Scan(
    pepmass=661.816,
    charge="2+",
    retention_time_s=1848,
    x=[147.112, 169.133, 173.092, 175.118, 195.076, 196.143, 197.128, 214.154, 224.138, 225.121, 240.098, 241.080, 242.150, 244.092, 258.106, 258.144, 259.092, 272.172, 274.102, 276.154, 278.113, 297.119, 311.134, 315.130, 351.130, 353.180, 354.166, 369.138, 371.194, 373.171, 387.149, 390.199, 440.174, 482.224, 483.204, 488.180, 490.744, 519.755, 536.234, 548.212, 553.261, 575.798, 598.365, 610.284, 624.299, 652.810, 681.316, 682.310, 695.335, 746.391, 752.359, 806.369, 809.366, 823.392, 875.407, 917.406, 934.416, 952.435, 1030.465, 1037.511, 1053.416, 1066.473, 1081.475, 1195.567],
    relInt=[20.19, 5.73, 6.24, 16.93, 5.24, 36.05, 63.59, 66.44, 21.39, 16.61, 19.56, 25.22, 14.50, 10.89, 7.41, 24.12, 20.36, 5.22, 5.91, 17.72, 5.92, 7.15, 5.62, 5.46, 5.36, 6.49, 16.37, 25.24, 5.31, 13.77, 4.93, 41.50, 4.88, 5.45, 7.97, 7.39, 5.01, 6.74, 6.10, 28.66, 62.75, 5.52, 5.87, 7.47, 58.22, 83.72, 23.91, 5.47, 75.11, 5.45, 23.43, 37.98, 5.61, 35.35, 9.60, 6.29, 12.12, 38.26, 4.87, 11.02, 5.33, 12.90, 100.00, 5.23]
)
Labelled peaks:
147.112 → y1
276.154 → y2
390.199 → y3
553.261 → y4
624.299 → y5
695.335 → y6
823.392 → y7
952.435 → y8
1081.475 → y9
242.150 → b2
371.194 → b3
258.144 → y2-18
373.171 → y3-17
536.234 → y4-17
806.369 → y7-17
934.416 → y8-18
224.138 → b2-18
225.121 → b2-17
353.180 → b3-18
354.166 → b3-17
482.224 → b4-18
483.204 → b4-17
610.284 → b5-18
681.316 → b6-18
682.310 → b6-17
752.359 → b7-18
214.154 → a2
652.810 → p-18^2
240.098 → internal EQ-18
241.080 → internal EE-18
244.092 → internal NE
258.106 → internal EQ
259.092 → internal EE
278.113 → internal YN
369.138 → internal EEQ-18
387.149 → internal EEQ
Peptide: QIEEQAAYNEK
Confidence: 99%
Modifications: none | Elemental formula: C56H87N15O22 | Theoretical neutral mass: 1321.6150 Da | Explained intensity: 76% | Bonds covered: 9 of 10 | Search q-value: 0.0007 | Precursor neutral mass: 1321.617 Da | Stretches of unproven order: Q1-I2

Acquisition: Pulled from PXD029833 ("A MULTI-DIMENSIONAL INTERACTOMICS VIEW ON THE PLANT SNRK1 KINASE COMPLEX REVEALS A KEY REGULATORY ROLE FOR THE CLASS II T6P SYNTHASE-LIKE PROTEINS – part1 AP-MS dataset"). Sample origin: Arabidopsis thaliana. Protein cleavage by trypsin.